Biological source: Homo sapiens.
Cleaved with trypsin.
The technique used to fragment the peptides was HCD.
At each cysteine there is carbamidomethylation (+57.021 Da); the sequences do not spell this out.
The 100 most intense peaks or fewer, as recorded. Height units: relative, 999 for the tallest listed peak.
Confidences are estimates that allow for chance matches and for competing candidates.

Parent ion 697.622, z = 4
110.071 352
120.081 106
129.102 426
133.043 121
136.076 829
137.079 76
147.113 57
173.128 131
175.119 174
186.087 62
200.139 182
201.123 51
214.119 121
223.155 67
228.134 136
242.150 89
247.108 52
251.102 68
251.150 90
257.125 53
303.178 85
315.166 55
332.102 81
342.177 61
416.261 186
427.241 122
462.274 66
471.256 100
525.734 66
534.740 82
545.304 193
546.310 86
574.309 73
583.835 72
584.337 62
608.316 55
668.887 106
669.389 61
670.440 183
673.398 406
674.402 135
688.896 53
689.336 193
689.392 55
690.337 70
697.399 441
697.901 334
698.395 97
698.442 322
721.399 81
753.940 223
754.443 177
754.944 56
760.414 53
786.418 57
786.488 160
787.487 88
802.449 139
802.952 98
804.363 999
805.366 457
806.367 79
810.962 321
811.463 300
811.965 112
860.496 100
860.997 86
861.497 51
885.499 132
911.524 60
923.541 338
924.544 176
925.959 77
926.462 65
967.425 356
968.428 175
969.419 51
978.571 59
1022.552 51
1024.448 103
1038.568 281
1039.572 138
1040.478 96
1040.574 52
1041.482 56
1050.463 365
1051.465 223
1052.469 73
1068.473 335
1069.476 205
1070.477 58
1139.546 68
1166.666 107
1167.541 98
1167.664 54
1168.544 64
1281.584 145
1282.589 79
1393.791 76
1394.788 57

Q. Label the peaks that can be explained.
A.
m/z 175.119: y1
m/z 303.178: y2
m/z 416.261: y3
m/z 545.304: y4
m/z 673.398: y5
m/z 786.488: y6
m/z 923.541: y7
m/z 462.274: y7(2+)
m/z 1038.568: y8
m/z 1166.666: y9
m/z 583.835: y9(2+)
m/z 668.887: y11(2+)
m/z 1393.791: y12
m/z 753.940: y13(2+)
m/z 810.962: y14(2+)
m/z 860.496: y15(2+)
m/z 427.241: b4
m/z 574.309: b5
m/z 689.336: b6
m/z 804.363: b7
m/z 967.425: b8
m/z 1068.473: b9
m/z 534.740: b9(2+)
m/z 1167.541: b10
m/z 1281.584: b11
m/z 802.449: y14-NH3(2+)
m/z 1050.463: b9-H2O
m/z 525.734: b9-H2O(2+)
m/z 546.310: a5
m/z 1040.478: a9
m/z 1139.546: a10
m/z 173.128: int TV-CO
m/z 200.139: int NL-CO
m/z 201.123: int TV
m/z 214.119: int VN
m/z 223.155: int HI-CO
m/z 228.134: int NL
m/z 242.150: int IQ
m/z 251.150: int HI
m/z 315.166: int TVN
m/z 342.177: int NLGG
m/z 110.071: imm. H
m/z 120.081: imm. F
m/z 136.076: imm. Y
m/z 137.079: imm. Y iso1
m/z 584.337: y9(2+) iso1
m/z 669.389: y11(2+) iso1
m/z 674.402: y5 iso1
m/z 690.337: b6 iso1
m/z 754.443: y13(2+) iso1
m/z 754.944: y13(2+) iso2
m/z 787.487: y6 iso1
m/z 802.952: y14-NH3(2+) iso1
m/z 805.366: b7 iso1
m/z 806.367: b7 iso2
m/z 811.463: y14(2+) iso1
m/z 811.965: y14(2+) iso2
m/z 860.997: y15(2+) iso1
m/z 861.497: y15(2+) iso2
m/z 924.544: y7 iso1
m/z 968.428: b8 iso1
m/z 1039.572: y8 iso1
m/z 1040.574: y8 iso2
m/z 1041.482: a9 iso1
m/z 1051.465: b9-H2O iso1
m/z 1052.469: b9-H2O iso2
m/z 1069.476: b9 iso1
m/z 1070.477: b9 iso2
m/z 1167.664: y9 iso1
m/z 1168.544: b10 iso1
m/z 1282.589: b11 iso1
m/z 1394.788: y12 iso1

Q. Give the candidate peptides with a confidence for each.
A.
  GRVNFDDYTVNLGGLKDHIKEIQR (almost certain, 99%)

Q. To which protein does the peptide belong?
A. Glutamine--fructose-6-phosphate aminotransferase [isomerizing] 1 (GFPT1, Q06210), residues 360 to 383.

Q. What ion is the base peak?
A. m/z 804.363 is identified as b7, representing the first 7 residues (GRVNFDD), charge 1+.